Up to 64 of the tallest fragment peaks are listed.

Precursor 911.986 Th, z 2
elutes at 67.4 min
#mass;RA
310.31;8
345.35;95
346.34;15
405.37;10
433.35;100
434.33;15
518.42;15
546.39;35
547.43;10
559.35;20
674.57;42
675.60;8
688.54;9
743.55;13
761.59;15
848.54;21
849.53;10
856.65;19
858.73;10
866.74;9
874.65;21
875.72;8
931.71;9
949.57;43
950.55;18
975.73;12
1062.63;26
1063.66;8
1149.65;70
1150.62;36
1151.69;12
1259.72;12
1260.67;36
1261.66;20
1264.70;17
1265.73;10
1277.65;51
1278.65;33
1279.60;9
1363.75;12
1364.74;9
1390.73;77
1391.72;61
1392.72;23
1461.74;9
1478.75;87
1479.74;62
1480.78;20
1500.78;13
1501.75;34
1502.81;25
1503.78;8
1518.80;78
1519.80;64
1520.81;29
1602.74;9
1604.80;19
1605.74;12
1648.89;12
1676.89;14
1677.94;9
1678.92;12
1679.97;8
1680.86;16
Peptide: (+304.21)-QIQSLTC(+57.02)EVDGLR - 99%
Elemental formula: C69[13C]7H131N22[15N]O26S
Matched intensity: 77%
Cleavages seen: 11 of 12
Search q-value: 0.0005
Neutral mass: 1821.957 Da
Order taken from the database: G11-L12
Peak identities:
345.35,y3
405.37,a1
433.35,b1
434.33,b1 13C
518.42,a2
546.39,b2
547.43,b2 13C
559.35,y5
674.57,b3
675.60,b3 13C
688.54,y6
743.55,b4-H2O
761.59,b4
848.54,y7
849.53,y7 13C
856.65,b5-H2O
874.65,b5
875.72,b5 13C
949.57,y8
950.55,y8 13C
975.73,b6
1062.63,y9
1063.66,y9 13C
1149.65,y10
1150.62,y10 13C
1259.72,y11-H2O
1264.70,b8
1265.73,b8 13C
1277.65,y11
1278.65,y11 13C
1363.75,b9
1364.74,b9 13C
1390.73,y12
1391.72,y12 13C
1461.74,b10-NH3
1478.75,b10
1479.74,b10 13C
1518.80,b11-NH3
1519.80,b11-NH3 13C
1648.89,b12

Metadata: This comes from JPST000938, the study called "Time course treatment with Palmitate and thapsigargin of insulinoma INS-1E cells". The sample is from Rattus rattus. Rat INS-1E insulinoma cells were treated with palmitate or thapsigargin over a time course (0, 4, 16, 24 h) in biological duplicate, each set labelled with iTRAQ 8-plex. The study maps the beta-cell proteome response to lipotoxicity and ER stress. Recorded for this sample: material: INS-1E insulinoma cells; strain: INS-1E. Proteolysis: trypsin. Fragmentation: CID; instrument: LTQ Orbitrap Velos. Fragments were measured at unit resolution, so match them within 0.5 m/z.